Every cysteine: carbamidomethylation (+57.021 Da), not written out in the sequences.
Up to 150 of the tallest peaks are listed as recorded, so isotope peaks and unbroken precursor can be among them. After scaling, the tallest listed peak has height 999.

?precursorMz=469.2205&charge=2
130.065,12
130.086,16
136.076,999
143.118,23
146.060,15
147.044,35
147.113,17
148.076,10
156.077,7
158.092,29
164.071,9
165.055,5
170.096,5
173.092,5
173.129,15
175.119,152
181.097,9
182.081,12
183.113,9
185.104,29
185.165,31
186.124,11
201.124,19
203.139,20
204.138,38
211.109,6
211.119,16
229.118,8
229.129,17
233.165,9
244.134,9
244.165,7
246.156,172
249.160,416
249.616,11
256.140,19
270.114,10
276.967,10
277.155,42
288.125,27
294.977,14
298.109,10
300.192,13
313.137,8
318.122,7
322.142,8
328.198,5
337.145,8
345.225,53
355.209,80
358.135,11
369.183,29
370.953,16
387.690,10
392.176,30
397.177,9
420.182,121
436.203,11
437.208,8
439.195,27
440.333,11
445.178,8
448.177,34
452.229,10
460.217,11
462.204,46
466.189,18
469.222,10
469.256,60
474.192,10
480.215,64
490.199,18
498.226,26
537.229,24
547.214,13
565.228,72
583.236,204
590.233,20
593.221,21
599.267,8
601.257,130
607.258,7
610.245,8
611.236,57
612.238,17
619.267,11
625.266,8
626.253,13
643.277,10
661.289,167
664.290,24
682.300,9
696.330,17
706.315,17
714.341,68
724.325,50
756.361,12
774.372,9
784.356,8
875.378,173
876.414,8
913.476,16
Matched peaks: y1 +R 175.119, y2 +A 246.156, y3 +V 345.225, y4 +E[Cation:Al] 498.226, y4(2+) 249.616, y5 +Y 661.289, y6 +L 774.372, y6(2+) 387.690, b2 +YL 277.155, b4 +YE[Cation:Al] 593.221, y1-NH3 158.092, y2-NH3 229.129, y3-NH3 328.198, y4-H2O 480.215, y5-H2O 643.277, y5-H2O(2+) 322.142, y6-H2O 756.361, a2 249.160, a4 565.228, p-H2O(2+) 460.217, p(2+) 469.222, imm. Y 136.076
Assignment: YLYEVAR with an aluminium ion in place of three protons (+23.958 Da); the site is not settled, 0.90
Protein match: Albumin (ALB, P35747) | Organism: Equus caballus

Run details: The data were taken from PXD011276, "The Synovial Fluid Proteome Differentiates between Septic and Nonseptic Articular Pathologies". The analysed material came from Equus caballus. Sample details: material: synovial fluid; health: healthy; collection: post mortem, abattoir; extract: ProteoMiner low-abundance protein enrichment, on-bead tryptic digest. Digestion enzyme: trypsin. Data were collected on Q Exactive.